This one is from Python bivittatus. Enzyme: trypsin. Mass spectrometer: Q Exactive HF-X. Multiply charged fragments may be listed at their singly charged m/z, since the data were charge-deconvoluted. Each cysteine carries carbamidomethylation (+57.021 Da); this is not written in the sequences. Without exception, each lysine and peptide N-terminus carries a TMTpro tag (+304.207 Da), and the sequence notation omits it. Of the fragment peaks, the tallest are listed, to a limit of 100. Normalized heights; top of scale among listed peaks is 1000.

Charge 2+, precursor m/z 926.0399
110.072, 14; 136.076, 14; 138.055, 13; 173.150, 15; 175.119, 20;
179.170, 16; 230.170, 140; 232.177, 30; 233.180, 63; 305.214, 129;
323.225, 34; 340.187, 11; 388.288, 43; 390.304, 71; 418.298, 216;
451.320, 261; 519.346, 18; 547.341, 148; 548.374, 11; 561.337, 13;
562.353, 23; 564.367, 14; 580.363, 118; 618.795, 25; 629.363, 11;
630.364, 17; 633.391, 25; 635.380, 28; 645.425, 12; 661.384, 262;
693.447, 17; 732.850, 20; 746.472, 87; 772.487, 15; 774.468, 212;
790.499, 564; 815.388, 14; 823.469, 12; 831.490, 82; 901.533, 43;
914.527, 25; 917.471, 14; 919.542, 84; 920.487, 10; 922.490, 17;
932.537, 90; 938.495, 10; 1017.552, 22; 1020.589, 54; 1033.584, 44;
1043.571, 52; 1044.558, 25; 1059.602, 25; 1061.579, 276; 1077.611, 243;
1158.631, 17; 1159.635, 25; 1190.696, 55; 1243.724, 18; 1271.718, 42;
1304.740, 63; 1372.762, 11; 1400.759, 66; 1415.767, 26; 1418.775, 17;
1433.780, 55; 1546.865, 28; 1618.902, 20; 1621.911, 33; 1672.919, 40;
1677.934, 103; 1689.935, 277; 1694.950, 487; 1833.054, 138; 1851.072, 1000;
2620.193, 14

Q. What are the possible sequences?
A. LENIGTEPLEK [99%]

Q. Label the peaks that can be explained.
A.
305.21,intact tag
340.19,int EPL
390.30,a1
418.30,b1
451.32,y1
519.35,a2
547.34,b2
562.35,y2-H2O
580.36,y2
633.39,a3
661.38,b3
693.45,y3
746.47,a4
772.49,y4-H2O
774.47,b4
790.50,y4
831.49,b5
901.53,y5-H2O
914.53,b6-H2O
919.54,y5
932.54,b6
1020.59,y6
1033.58,a7
1043.57,b7-H2O
1044.56,b7-NH3
1059.60,y7-H2O
1061.58,b7
1077.61,y7
1158.63,b8
1190.70,y8
1243.72,a9
1271.72,b9
1304.74,y9
1372.76,a10
1400.76,b10
1415.77,y10-H2O
1433.78,y10
1851.07,precursor

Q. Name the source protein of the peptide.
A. Trafficking protein particle complex subunit 9 (TRAPPC9, A0A9F5MVL9), residues 738 to 748.

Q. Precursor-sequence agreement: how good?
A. The m/z should be 926.0396 in theory, so the error is +0.3 ppm.

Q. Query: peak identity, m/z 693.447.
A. That peak, m/z 693.447, is y3: the last 3 residues (LEK), charge 1+.

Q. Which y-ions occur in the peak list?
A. y1, y2, y3, y4, y5, y6, y7, y8, y9 and y10.